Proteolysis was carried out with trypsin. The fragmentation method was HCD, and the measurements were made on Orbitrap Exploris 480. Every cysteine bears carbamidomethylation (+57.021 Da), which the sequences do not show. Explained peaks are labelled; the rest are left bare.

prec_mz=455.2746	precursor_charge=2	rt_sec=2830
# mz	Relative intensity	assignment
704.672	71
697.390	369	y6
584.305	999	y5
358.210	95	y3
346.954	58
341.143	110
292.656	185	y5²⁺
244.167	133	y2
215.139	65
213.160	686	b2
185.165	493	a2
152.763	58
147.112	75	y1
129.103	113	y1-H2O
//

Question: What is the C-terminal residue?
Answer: Lysine, K.

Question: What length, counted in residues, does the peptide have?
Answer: Length: 8 residues.

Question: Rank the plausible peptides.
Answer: VLIPENPK, 99%

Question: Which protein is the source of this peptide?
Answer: Prolyl endopeptidase (BV898_04327, A0A1W0X2Z2, Hypsibius exemplaris), residues 327 to 334.

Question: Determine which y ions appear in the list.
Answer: y1, y2, y3, y5 and y6.

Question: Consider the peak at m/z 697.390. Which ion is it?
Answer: m/z 697.390 is y6: the last 6 residues (IPENPK), charge 1+.

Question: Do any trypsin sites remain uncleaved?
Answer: No.